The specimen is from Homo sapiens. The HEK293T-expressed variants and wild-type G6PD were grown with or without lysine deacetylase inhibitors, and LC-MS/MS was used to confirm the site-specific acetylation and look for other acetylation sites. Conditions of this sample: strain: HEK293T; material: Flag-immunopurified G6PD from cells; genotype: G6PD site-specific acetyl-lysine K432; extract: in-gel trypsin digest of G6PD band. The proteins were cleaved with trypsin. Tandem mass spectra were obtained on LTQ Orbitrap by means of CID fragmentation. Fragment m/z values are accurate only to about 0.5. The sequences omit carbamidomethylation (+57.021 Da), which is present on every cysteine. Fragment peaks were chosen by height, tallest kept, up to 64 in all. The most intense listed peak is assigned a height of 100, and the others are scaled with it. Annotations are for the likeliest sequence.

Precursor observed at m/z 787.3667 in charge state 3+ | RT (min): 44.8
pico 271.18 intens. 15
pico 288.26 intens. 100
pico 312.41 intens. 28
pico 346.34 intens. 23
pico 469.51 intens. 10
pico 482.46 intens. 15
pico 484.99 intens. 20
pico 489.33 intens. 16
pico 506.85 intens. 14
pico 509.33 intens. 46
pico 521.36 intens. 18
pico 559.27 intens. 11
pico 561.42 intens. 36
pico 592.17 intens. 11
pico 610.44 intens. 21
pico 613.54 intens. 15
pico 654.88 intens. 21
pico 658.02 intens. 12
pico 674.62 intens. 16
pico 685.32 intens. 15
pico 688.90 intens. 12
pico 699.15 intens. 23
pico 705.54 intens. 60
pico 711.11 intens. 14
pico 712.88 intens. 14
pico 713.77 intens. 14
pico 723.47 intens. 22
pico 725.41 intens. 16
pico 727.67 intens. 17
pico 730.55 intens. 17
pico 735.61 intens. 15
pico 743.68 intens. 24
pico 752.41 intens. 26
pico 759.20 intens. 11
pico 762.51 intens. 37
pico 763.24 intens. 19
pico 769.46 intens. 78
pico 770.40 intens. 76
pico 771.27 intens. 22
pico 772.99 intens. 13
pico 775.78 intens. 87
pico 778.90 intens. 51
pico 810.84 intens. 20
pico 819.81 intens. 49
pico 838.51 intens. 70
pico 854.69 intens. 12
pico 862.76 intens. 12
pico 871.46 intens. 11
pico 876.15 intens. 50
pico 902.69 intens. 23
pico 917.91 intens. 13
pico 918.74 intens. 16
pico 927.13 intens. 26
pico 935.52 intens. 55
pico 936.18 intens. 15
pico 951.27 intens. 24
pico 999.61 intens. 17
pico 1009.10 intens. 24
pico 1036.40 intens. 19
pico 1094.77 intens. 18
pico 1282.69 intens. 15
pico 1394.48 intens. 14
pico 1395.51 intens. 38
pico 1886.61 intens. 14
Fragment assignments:
346.34 → y3 +GNR
509.33 → y4 +Y
610.44 → y5 +T
723.47 → y6 +L
713.77 → y12++
935.52 → b8
705.54 → b12++
819.81 → b14++ +LD
876.15 → b15++ +L
1036.40 → b18++ +TYG
559.27 → b5-H2O
271.18 → y2-H2O or a3
838.51 → y7 or b7
Hits:
1) KP[Oxidation]GMFFNPEESELDLTYGNR 45%
2) KPGM[Oxidation]FFNPEESELDLTYGNR 30%
3) KPGMFFNP[Oxidation]EESELDLTYGNR 10%
The peaks do not settle the modification site.
Protein: Glucose-6-phosphate 1-dehydrogenase (G6PD, P11413)
Species: Homo sapiens
Precursor neutral mass: 2359.078 Da